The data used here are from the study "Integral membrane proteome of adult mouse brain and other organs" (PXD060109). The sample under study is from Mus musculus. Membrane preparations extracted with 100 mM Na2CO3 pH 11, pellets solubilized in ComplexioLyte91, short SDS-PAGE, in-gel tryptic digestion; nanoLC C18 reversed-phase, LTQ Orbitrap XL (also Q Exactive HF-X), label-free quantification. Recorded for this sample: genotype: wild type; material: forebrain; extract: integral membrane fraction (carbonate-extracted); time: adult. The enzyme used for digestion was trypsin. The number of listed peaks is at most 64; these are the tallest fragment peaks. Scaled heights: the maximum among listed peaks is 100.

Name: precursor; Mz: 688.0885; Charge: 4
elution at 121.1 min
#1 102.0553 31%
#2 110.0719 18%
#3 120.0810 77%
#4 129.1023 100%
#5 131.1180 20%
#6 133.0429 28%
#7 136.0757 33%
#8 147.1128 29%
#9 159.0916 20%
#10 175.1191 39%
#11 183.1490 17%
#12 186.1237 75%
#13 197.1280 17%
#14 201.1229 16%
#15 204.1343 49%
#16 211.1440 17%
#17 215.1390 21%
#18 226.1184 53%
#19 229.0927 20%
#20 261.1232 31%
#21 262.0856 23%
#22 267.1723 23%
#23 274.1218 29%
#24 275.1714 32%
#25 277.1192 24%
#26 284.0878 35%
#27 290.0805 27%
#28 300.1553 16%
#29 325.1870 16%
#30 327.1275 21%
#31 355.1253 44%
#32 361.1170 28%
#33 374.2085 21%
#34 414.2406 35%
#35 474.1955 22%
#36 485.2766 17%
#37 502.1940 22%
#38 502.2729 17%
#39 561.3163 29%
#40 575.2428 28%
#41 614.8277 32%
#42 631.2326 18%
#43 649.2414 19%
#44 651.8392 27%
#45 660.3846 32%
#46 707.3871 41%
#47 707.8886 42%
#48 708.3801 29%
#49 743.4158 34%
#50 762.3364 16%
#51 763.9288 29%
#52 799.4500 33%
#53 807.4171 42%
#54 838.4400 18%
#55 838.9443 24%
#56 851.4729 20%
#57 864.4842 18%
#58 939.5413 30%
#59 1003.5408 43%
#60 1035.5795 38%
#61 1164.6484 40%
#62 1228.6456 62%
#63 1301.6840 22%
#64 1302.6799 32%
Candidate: EGDAFELTC[Carbamidomethyl]EAIGKPQPVM[Oxidation]VTWVR - 90%
Modifications: carbamidomethylation on C9 and oxidation on M19; Calculated monoisotopic mass: 2748.3251 Da; Error: -0.1 ppm; Explained intensity: 46%; Cleavages seen: 11 of 23; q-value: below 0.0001; Protein: Cell adhesion molecule 1 (Cadm1, Q8R5M8); Protein's organism: Mus musculus; Observed mass: 2748.325 Da
Fragment ions:
#1 102.0553 31% (a1)
#2 110.0719 18% (unknown)
#3 120.0810 77% (immonium F)
#4 129.1023 100% (unknown)
#5 131.1180 20% (unknown)
#6 133.0429 28% (immonium C(cam))
#7 136.0757 33% (unknown)
#8 147.1128 29% (unknown)
#9 159.0916 20% (immonium W)
#10 175.1191 39% (y1)
#11 183.1490 17% (unknown)
#12 186.1237 75% (unknown)
#13 197.1280 17% (unknown)
#14 201.1229 16% (unknown)
#15 204.1343 49% (unknown)
#16 211.1440 17% (unknown)
#17 215.1390 21% (unknown)
#18 226.1184 53% (unknown)
#19 229.0927 20% (unknown)
#20 261.1232 31% (unknown)
#21 262.0856 23% (unknown)
#22 267.1723 23% (unknown)
#23 274.1218 29% (unknown)
#24 275.1714 32% (unknown)
#25 277.1192 24% (unknown)
#26 284.0878 35% (b3-H2O)
#27 290.0805 27% (unknown)
#28 300.1553 16% (unknown)
#29 325.1870 16% (internal QPV)
#30 327.1275 21% (unknown)
#31 355.1253 44% (b4-H2O)
#32 361.1170 28% (internal C[Carbamidomethyl]EA)
#33 374.2085 21% (unknown)
#34 414.2406 35% (unknown)
#35 474.1955 22% (unknown)
#36 485.2766 17% (unknown)
#37 502.1940 22% (b5-H2O)
#38 502.2729 17% (y8++)
#39 561.3163 29% (y4)
#40 575.2428 28% (unknown)
#41 614.8277 32% (y10++)
#42 631.2326 18% (b6-H2O)
#43 649.2414 19% (b6)
#44 651.8392 27% (unknown)
#45 660.3846 32% (y5)
#46 707.3871 41% (y12++)
#47 707.8886 42% (y12++ isotope)
#48 708.3801 29% (unknown)
#49 743.4158 34% (y6-CH4SO)
#50 762.3364 16% (b7)
#51 763.9288 29% (y13++)
#52 799.4500 33% (y14++)
#53 807.4171 42% (y6)
#54 838.4400 18% (unknown)
#55 838.9443 24% (unknown)
#56 851.4729 20% (unknown)
#57 864.4842 18% (unknown)
#58 939.5413 30% (y8-CH4SO)
#59 1003.5408 43% (y8)
#60 1035.5795 38% (unknown)
#61 1164.6484 40% (y10-CH4SO)
#62 1228.6456 62% (y10)
#63 1301.6840 22% (unknown)
#64 1302.6799 32% (unknown)